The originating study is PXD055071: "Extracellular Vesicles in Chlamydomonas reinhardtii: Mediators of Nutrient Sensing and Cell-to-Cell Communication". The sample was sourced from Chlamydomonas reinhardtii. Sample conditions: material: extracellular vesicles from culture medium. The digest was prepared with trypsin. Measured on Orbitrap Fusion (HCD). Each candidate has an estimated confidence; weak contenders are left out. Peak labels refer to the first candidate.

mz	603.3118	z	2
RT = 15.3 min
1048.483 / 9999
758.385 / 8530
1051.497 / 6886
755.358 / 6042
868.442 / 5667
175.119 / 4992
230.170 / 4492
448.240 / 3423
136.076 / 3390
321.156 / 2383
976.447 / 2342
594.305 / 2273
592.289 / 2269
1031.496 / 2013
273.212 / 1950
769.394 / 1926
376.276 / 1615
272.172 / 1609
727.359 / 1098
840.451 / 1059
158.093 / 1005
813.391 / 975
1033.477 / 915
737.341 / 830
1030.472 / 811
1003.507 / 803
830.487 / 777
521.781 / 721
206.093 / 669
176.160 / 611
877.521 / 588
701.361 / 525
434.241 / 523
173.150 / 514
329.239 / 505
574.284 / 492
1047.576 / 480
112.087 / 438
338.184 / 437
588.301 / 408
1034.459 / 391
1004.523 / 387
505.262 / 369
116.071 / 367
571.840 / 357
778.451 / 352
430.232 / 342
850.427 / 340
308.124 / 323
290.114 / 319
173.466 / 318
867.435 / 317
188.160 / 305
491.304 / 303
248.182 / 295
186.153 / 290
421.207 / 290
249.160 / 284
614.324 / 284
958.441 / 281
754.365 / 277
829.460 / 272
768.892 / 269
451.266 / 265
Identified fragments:
* 175.12 = y1+
* 338.18 = y2+
* 451.27 = y3+
* 614.32 = y4+
* 701.36 = y5+
* 758.39 = y6+
* 448.24 = b1+
* 505.26 = b2+
* 592.29 = b3+
* 755.36 = b4+
* 868.44 = b5+
* 1031.50 = b6+
* 158.09 = y1-NH3+
* 321.16 = y2-NH3+
* 434.24 = y3-NH3+
* 574.28 = b3-H2O+
* 737.34 = b4-H2O+
* 850.43 = b5-H2O+
* 727.36 = a4+
* 840.45 = a5+
* 1003.51 = a6+
* 594.31 = parent-H2O++
* 290.11 = GSY-H2O internal
* 308.12 = GSY internal
* 421.21 = GSYL internal
* 112.09 = R-NH3 immonium
* 136.08 = Y immonium
* 230.17 = cleaved tag
Possible identities: {"[TMT6plex]-W[Dioxidation]GSYLYR": 0.90}
Formula: C54[13C]4H81N12[15N]O15
Theoretical neutral mass: 1204.6080 Da
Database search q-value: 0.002